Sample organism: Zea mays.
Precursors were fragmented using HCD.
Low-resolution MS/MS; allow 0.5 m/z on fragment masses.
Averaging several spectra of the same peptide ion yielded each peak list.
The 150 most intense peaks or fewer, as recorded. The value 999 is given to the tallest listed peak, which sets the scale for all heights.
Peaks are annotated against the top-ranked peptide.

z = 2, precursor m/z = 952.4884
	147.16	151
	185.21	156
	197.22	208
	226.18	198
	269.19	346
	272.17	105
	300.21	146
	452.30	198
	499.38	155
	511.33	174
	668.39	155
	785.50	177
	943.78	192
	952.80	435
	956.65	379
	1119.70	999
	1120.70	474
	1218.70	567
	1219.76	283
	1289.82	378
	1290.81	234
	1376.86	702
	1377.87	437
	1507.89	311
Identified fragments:
269.19	b3
499.38	y4-NH3
511.33	b5-NH3
668.39	b7-H2O
785.50	b8
943.78	parent-H2O++
956.65	y9
1119.70	y10
1120.70	y10 iso1
1218.70	y11
1219.76	y11 iso1
1289.82	y12
1290.81	y12 iso1
1376.86	y13
1377.87	y13 iso1
1507.89	y14
Interpretation: PGNQMSAVYQAAVAVIER - strong, 90%
Modifications: none
Monoisotopic mass: 1902.9622 Da
Matched intensity: 79%
Source protein: FACT complex subunit SPT16 (SPT16, Q8H6B1)
Location: 334-351
Protein's organism: Zea mays